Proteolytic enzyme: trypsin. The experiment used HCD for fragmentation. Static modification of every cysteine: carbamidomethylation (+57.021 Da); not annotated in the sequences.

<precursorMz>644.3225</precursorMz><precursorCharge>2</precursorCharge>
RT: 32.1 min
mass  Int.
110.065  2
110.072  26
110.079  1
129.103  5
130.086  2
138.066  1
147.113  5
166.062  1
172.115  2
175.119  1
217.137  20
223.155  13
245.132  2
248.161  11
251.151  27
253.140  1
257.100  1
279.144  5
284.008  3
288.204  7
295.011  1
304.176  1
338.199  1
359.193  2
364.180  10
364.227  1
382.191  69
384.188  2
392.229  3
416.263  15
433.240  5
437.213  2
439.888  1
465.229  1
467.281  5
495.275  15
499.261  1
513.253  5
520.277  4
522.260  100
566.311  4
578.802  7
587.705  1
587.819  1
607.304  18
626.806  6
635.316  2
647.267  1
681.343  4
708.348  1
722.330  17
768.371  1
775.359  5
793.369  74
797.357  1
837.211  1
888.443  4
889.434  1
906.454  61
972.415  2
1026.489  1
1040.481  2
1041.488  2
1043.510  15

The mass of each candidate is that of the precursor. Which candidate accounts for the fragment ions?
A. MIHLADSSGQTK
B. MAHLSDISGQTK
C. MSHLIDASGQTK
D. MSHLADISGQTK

MIHLADSSGQTK (A). The counts of b and y ions that match are 18 for A, 7 for B, 7 for C and 7 for D.

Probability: 99%
Fragment assignments: 522.260 is y10^2; 793.369 is y8; 382.191 is b3; 906.454 is y9; 251.151 is internal-IH; 110.072 is H immonium; 217.137 is a2; 607.304 is y6; 722.330 is y7; 1043.510 is y10; 495.275 is b4; 223.155 is internal-IH-28; 248.161 is y2; 364.180 is b3-18; 578.802 is y11^2; 513.253 is y10-18^2; 775.359 is y8-18; 433.240 is y4; 129.103 is y1-18; 147.113 is y1; 467.281 is a4; 520.277 is y5; 566.311 is b5; 681.343 is b6; 888.443 is y9-18; 635.316 is parent-18^2; 1041.488 is b10 iso1; 437.213 is internal-HLAD; 245.132 is b2; 1040.481 is b10; 359.193 is y3-17; 130.086 is y1-17; 768.371 is b7; 1026.489 is y10-17; 889.434 is y9-17